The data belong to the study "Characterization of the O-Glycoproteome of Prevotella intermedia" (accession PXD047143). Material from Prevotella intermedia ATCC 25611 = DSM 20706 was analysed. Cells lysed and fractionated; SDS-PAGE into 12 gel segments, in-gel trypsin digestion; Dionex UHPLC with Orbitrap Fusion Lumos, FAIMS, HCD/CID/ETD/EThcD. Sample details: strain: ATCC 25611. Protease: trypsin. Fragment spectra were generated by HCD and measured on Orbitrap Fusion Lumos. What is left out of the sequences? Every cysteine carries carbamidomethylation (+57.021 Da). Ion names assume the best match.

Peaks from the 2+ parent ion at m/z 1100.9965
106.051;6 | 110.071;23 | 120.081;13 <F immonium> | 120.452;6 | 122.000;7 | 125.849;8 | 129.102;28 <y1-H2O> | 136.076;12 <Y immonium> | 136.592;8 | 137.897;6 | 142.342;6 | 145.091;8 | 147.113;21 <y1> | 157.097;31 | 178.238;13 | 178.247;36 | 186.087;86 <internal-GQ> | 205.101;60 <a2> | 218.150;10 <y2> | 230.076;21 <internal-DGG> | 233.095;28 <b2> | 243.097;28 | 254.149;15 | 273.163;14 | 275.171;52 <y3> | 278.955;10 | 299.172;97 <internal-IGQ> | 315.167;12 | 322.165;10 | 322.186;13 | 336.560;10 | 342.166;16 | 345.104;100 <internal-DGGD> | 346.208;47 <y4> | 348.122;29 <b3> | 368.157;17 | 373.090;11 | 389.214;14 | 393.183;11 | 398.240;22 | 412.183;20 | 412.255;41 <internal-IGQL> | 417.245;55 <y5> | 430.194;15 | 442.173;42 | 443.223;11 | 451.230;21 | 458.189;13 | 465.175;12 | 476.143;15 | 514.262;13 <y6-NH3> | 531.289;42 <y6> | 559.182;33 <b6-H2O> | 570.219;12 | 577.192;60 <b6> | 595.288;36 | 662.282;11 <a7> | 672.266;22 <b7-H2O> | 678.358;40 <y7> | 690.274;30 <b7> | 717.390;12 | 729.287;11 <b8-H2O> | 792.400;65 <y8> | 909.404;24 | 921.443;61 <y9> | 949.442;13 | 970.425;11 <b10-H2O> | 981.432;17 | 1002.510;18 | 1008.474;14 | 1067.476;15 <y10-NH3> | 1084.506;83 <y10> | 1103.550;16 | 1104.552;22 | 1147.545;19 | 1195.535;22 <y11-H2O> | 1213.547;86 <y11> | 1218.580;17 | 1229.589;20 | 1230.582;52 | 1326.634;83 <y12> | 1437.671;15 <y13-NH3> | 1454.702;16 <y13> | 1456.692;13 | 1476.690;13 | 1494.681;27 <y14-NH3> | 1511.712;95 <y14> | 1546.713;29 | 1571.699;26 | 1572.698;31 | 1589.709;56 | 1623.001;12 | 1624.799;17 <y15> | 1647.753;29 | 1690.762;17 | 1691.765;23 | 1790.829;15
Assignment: TMDGGDIGQLEYENFNAAGAK [99%]
Mods: none | Chemical formula: C93H141N25O35S | Error: +1.9 ppm | Intensity explained: 59% | From protein: Peptidase T (pepT, A0A2A6EH26) | Position in protein: 193-213 | Specificity: one end was not made by the enzyme | Residues the ladder does not order: T1-M2, G4-D6